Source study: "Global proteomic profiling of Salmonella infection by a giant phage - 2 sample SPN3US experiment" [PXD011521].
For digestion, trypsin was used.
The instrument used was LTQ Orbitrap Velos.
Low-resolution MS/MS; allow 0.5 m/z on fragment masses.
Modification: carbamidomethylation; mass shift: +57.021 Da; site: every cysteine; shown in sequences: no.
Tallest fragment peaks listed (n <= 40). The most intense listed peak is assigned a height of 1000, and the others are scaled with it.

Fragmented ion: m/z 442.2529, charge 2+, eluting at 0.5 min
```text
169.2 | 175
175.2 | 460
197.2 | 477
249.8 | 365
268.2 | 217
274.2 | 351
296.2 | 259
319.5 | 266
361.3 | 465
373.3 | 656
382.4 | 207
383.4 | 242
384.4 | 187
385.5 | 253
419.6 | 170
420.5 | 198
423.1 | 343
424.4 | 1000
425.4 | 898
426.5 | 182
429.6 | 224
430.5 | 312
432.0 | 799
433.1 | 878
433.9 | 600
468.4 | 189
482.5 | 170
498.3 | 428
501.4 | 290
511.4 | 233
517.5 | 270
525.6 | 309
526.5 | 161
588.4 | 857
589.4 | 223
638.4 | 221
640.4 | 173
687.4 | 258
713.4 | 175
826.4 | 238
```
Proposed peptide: [+26.0157]-LGVSQPTR, 80%; else something else, 20%
Precursor neutral mass: 882.491 Da
Peak annotations: y1 at 175.2, y3 at 373.3, y4 at 501.4, y5 at 588.4, y6 at 687.4, b2 at 197.2, b3 at 296.2, b4 at 383.4, b5 at 511.4, a2 at 169.2, a3 at 268.2, p-H2O^2 at 433.1, y5 iso1 at 589.4